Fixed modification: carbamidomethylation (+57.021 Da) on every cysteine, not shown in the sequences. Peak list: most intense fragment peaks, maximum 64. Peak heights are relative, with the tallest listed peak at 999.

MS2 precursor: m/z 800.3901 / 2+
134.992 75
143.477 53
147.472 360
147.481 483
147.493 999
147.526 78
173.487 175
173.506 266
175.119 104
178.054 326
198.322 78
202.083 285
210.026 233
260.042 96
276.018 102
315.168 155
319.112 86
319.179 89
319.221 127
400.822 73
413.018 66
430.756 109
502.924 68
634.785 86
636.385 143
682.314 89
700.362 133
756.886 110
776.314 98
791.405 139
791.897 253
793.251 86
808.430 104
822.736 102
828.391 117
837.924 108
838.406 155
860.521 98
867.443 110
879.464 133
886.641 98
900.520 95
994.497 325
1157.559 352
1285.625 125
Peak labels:
175.119 y1+
636.385 y5+
808.430 y7+
879.464 y8+
994.497 y9+
1157.559 y10+
1285.625 y11+
756.886 y13++
202.083 b2+
315.168 b3+
791.405 y7-NH3+
Proposed peptide: SNLQYDAGDKGIYR, very strong, 99%
Modified residues: none
Monoisotopic mass: 1598.7689 Da
Error: -2.0 ppm
Matched intensity: 26%
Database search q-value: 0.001
Peptide ends: one end was not made by the enzyme

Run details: The protease here was trypsin. Fragmentation = HCD.